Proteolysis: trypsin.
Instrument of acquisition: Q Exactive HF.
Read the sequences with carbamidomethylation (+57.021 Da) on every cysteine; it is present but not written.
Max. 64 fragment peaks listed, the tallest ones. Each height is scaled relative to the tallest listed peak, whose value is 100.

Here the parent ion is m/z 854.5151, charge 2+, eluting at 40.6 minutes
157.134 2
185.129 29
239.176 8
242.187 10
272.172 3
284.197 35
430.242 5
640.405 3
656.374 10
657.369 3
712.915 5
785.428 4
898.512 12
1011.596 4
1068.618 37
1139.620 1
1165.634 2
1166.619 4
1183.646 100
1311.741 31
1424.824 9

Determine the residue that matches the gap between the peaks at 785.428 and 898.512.
The match is leucine or isoleucine (L/I): gap 113.084, residue mass 113.084.

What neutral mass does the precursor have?
First m/z − 1.00728, then × 2: 1707.016 Da.

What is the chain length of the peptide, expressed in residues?
Residue count: 16.

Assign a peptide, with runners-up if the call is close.
- IAVLKDGILQQVGTPR: 0.99

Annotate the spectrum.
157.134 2 a2
185.129 29 b2
239.176 8 none
242.187 10 internal-LK
272.172 3 y2
284.197 35 b3
430.242 5 y4
640.405 3 b6
656.374 10 y12^2+
657.369 3 y6
712.915 5 y13^2+
785.428 4 y7
898.512 12 y8
1011.596 4 y9
1068.618 37 y10
1139.620 1 none
1165.634 2 y11-H2O
1166.619 4 y11-NH3
1183.646 100 y11
1311.741 31 y12
1424.824 9 y13

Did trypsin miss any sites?
1 (after K5).

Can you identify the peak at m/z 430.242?
The m/z 430.242 peak is y4, meaning the last 4 residues (GTPR), charge 1+.